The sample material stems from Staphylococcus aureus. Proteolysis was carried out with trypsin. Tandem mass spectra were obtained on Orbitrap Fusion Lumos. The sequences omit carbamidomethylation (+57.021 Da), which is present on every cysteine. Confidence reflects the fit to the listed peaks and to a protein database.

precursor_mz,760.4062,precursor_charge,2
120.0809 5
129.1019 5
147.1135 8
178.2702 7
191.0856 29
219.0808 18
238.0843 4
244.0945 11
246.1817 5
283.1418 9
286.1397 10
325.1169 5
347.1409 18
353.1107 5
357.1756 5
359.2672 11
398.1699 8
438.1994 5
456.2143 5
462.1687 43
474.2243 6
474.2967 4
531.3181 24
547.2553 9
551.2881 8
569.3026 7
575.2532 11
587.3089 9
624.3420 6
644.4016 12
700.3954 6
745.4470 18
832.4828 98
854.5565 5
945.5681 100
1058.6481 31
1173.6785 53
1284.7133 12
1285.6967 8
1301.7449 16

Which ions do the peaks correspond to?
| m/z | ion |
|---|---|
| 945.5681 | y9 |
| 832.4828 | y8 |
| 1173.6785 | y11 |
| 462.1687 | b4 |
| 1058.6481 | y10 |
| 191.0856 | a2 |
| 531.3181 | y5 |
| 347.1409 | b3 |
| 219.0808 | b2 |
| 745.4470 | y7 |
| 1301.7449 | y12 |
| 1284.7133 | y12-NH3 |
| 644.4016 | y6 |
| 359.2672 | y3 |
| 244.0945 | int(QD) |
| 575.2532 | b5 |
| 286.1397 | int(IGD) |
| 547.2553 | a5 |
| 283.1418 | b3-CH4SO |
| 147.1135 | y1 |
| 398.1699 | b4-CH4SO |
| 624.3420 | b6-CH4SO |
| 246.1817 | y2 |
| 129.1019 | y1-H2O |
| 474.2967 | y4 |

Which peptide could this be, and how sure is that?
M(ox)AQDIISTIGDLVK
Match probability: 99%
Other candidates: none

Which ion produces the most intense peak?
The m/z 945.5681 peak is y9, meaning the last 9 residues (ISTIGDLVK), charge 1+.

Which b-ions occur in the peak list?
b2, b3, b4 and b5.